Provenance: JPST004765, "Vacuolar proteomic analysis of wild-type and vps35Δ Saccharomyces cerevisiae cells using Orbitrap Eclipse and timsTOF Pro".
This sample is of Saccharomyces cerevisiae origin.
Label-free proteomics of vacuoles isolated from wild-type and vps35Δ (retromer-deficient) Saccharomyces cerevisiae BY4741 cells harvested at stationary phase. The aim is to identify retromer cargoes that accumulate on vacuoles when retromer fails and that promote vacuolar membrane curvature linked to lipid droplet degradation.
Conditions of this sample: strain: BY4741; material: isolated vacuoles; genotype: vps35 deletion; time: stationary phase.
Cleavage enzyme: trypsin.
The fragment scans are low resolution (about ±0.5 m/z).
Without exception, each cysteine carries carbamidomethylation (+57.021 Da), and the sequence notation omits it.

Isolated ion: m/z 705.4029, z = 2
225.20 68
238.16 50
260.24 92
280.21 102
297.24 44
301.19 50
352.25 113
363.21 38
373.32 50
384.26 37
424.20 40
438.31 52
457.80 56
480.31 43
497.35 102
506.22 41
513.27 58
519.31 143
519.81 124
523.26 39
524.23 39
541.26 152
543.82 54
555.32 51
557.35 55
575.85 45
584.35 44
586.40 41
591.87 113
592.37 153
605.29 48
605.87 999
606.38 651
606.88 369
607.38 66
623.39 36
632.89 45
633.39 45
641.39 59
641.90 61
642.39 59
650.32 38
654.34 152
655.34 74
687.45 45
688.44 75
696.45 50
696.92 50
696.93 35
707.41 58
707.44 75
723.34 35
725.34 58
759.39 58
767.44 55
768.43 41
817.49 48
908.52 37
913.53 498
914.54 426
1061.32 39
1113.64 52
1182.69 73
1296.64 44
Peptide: KAPSLPEGQEIIK
Certainty: 99%
Matched intensity: 37%; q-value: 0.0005; Protein match: Dihydroxy-acid dehydratase, mitochondrial (ILV3, P39522); Residues: 381-393; Taxon: Saccharomyces cerevisiae; Observed mass: 1408.791 Da; Order not fixed by the main ion series: P6-E7, G8-Q9, I12-K13
Fragment ions: 260.24 (y2), 280.21 (b3-NH3), 297.24 (b3), 373.32 (y3), 384.26 (b4), 480.31 (b5-NH3), 497.35 (b5), 519.31 (b10++), 557.35 (y10++), 605.87 (y11++), 641.39 (y12++), 687.45 (y6), 696.45 (parent-H2O++), 723.34 (b7), 908.52 (b9), 913.53 (y8), 1113.64 (y10)